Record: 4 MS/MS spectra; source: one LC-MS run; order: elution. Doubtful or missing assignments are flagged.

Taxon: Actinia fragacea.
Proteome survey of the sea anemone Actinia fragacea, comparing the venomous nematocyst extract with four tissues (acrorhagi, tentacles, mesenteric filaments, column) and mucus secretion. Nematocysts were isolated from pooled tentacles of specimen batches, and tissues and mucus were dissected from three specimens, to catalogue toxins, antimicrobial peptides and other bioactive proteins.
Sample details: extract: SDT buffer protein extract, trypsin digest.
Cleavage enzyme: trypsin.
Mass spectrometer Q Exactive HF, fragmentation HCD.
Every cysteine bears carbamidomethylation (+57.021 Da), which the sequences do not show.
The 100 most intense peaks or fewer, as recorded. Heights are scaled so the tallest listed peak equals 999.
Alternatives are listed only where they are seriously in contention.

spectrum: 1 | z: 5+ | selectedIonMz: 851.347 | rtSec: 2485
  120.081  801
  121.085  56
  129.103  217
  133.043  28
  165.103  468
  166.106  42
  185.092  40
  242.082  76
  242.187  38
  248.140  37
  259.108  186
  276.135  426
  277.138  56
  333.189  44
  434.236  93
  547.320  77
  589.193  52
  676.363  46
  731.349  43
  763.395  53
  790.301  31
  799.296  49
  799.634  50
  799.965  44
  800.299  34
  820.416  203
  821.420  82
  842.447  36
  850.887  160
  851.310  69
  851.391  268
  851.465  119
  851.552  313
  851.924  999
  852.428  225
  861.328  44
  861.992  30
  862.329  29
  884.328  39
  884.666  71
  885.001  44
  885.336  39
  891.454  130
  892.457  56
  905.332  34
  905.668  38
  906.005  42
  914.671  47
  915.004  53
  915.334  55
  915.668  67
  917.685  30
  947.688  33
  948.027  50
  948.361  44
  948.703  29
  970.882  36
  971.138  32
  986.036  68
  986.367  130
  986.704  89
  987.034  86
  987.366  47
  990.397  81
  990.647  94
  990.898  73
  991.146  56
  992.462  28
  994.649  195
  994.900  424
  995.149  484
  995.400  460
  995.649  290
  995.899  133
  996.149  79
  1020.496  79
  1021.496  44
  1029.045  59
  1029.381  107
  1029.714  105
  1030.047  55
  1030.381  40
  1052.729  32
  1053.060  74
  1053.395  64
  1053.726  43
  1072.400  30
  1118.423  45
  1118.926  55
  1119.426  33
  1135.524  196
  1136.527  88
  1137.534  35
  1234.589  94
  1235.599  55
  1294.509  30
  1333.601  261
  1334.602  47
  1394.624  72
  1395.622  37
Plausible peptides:
1) FQPSCEDSGKYESMQCHGSTGHCWCVDEAGSELTGTR isolated at M+2 (80%)
2) FQPSCEDSGKYESMQ[Deamidated]CHGSTGHCWCVDEAGSELTGTR isolated at M+1 (10%)
A deamidated peptide is hard to tell from a heavier isotope of the unmodified one.
Source protein: Neurogenic locus notch homolog protein 1-like isoform X1 (LOC116305499, A0A6P8IW82)
Annotation (best match):
immonium F 120.081
immonium F M+1 121.085
immonium C(cam) 133.043
int(PS) 185.092
a2 248.140
b2-NH3 259.108
b2 276.135
b2 M+1 277.138
y3 333.189
y4 434.236
y5 547.320
int(PSCED) 589.193
y6 676.363
y7 763.395
y8 820.416
y8 M+1 821.420
y9 891.454
y9 M+1 892.457
y10 1020.496
y10 M+1 1021.496
y11 1135.524
y11 M+1 1136.527
y11 M+2 1137.534
y12 1234.589
y12 M+1 1235.599
y13 1394.624
y13 M+1 1395.622

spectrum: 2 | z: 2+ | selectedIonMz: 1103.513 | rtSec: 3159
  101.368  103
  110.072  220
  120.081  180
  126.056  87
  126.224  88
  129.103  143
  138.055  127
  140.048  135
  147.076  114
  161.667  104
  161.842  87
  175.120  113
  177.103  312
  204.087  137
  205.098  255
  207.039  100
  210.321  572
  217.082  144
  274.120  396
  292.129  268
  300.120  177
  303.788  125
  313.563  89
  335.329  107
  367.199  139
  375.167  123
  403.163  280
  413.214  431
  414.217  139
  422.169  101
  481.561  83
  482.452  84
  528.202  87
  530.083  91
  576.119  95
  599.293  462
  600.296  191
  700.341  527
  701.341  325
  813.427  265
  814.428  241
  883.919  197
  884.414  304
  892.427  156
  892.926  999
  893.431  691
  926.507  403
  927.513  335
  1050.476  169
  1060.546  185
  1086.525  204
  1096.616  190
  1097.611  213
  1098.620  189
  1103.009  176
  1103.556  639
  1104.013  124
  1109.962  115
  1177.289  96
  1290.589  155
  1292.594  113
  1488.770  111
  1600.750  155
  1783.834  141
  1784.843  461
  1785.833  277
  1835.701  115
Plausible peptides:
1) GFSEPSDNNCGILLTWHEK isolated at M+2 (90%)
2) GFSEPSDN[Deamidated]NCGILLTWHEK isolated at M+1 (5%)
A deamidated peptide is hard to tell from a heavier isotope of the unmodified one.
Calculated monoisotopic mass: 2203.0004 Da
Source protein: Actin-related protein 2/3 complex subunit 5 (LOC116303499, A0A6P8IPW5)
Annotation (best match):
immonium H 110.072
immonium F 120.081
y1-H2O 129.103
a2 177.103
b2 205.098
int(SE) 217.082
b3-H2O 274.120
b3 292.129
int(PSD) 300.120
b4-H2O 403.163
y3 413.214
y3 M+1 414.217
int(PSDNN) 528.202
y4 599.293
y4 M+1 600.296
y5 700.341
y5 M+1 701.341
y6 813.427
y6 M+1 814.428
y15-NH3 2+ 883.919
y15-NH3 2+ M+1 884.414
y15 2+ 892.427
y15 2+ M+1 892.926
y15 2+ M+2 893.431
y7 926.507
y7 M+1 927.513
y9 1096.616
y9 M+1 1097.611
y9 M+2 1098.620
y15 1783.834
y15 M+1 1784.843
y15 M+2 1785.833

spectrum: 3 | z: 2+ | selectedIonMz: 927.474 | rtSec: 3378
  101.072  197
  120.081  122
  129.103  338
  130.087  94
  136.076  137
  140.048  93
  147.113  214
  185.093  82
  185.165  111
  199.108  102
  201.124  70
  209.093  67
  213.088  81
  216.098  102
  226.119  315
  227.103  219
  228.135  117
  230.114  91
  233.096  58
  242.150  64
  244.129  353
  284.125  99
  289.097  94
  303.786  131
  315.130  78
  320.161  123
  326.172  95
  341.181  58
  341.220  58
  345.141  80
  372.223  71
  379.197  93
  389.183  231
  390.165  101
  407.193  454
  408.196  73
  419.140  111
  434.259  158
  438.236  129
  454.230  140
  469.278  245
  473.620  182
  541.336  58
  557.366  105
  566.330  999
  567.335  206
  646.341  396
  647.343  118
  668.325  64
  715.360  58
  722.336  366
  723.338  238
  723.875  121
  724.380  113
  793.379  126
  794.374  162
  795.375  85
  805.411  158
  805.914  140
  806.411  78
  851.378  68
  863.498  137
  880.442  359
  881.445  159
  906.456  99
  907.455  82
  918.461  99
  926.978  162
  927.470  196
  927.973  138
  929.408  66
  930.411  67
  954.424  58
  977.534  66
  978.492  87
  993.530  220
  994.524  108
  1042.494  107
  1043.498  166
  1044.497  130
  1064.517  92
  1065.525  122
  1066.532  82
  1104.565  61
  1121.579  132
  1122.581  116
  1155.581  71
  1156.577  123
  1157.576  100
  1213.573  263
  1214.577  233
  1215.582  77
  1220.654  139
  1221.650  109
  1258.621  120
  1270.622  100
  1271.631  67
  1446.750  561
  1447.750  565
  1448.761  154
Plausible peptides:
1) DKYPEVQISFPDSSLK isolated at M+1 (99%)
Calculated monoisotopic mass: 1851.9254 Da
Source protein: Vigilin-like (LOC116290901, A0A6P8HFY0)
Annotation:
immonium Q 101.072
immonium F 120.081
y1-H2O 129.103
y1-NH3 130.087
immonium Y 136.076
y1 147.113
b2-H2O 226.119
b2-NH3 227.103
b2 244.129
int(PEV) 326.172
int(VQI) 341.220
a3 379.197
b3-H2O 389.183
b3-NH3 390.165
b3 407.193
b3 M+1 408.196
y4 434.259
int(PEVQ) 454.230
y6 646.341
y6 M+1 647.343
y13-NH3 2+ 715.360
y13 2+ 723.875
y13 2+ M+1 724.380
y14 2+ 805.411
y14 2+ M+1 805.914
y14 2+ M+2 806.411
y8 880.442
y8 M+1 881.445
prec-NH3 2+ 918.461
y9 993.530
b9-NH3 1043.498
b9-NH3 M+1 1044.497
y10-NH3 1104.565
y10 1121.579
y10 M+1 1122.581
y11 1220.654
y11 M+1 1221.650
y13 1446.750
y13 M+1 1447.750
y13 M+2 1448.761

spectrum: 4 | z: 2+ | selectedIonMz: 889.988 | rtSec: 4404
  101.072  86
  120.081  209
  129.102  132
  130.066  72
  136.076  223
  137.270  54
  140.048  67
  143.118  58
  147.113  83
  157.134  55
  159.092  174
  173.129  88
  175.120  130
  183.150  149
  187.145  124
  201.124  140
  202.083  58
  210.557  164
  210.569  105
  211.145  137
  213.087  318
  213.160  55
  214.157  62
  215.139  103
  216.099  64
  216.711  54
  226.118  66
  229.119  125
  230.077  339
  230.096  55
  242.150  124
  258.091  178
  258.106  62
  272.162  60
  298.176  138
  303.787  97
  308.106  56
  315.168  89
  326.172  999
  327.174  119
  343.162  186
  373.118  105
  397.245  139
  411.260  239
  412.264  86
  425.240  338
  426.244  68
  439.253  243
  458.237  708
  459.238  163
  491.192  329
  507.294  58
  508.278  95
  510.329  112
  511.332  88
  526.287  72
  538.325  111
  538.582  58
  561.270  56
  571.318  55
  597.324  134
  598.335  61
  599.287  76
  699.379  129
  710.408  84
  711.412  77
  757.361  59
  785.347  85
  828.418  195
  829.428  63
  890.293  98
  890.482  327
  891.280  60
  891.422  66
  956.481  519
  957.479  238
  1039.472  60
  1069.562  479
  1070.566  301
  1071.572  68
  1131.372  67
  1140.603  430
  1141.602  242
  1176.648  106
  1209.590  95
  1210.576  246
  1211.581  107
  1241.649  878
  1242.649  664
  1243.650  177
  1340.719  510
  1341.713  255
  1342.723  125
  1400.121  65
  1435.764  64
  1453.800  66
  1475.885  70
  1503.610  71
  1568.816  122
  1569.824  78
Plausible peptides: no confident match